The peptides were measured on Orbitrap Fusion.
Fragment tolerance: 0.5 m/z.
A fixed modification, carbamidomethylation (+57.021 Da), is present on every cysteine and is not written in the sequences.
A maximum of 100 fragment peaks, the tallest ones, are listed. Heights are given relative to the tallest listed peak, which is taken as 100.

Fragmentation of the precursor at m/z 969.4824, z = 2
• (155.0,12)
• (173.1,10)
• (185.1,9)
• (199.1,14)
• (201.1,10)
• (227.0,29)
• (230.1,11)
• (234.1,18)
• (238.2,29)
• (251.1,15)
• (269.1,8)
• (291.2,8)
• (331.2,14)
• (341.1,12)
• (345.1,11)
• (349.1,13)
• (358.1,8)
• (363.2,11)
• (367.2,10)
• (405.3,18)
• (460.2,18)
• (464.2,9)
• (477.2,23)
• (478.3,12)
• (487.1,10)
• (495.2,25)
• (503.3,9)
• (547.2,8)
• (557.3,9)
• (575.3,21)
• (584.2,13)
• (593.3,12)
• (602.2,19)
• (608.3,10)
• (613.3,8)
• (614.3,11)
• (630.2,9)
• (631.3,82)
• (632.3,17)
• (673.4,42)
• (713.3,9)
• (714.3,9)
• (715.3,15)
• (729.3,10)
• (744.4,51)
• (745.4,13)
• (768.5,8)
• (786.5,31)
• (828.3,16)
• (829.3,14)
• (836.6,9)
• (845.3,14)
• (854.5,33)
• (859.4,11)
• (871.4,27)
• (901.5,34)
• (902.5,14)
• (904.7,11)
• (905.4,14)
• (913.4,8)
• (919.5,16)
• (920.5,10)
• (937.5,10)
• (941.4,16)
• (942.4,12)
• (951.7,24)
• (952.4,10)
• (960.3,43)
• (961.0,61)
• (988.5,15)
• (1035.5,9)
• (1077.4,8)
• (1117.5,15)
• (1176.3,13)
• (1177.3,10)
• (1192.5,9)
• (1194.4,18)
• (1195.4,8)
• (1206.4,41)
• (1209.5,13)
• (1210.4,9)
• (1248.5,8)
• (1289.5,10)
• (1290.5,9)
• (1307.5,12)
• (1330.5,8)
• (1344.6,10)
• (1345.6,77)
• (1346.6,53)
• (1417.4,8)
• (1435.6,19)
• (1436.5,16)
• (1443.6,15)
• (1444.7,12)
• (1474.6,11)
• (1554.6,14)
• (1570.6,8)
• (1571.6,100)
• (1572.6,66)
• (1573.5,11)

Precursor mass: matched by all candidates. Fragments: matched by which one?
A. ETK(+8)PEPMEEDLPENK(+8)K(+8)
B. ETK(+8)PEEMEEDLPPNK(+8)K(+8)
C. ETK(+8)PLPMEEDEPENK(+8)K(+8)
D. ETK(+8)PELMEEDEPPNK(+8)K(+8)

Answer: A

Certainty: 0.99
Peaks accounted for: 1571.6: y13 | 631.3: y5 | 1345.6: y11 | 1572.6: y13 13C | 1346.6: y11 13C | 744.4: y6 | 960.3: precursor-H2O++ | 673.4: y11++ | 854.5: y14++ | 786.5: y13++ | 575.3: b5-H2O | 405.3: y3 | 1194.4: b10 | 632.3: y5 13C | 988.5: y8 | 1117.5: y9 | 349.1: b3-H2O | 745.4: y6 13C | 1307.5: b11 | 155.0: y1 | 593.3: b5 | 614.3: y5-NH3 | 1474.6: y12 | 859.4: y7 | 367.2: b3 | 1289.5: b11-H2O | 464.2: b4 | 291.2: y2 | 1195.4: b10 13C | 1248.5: y10 | 613.3: y5-H2O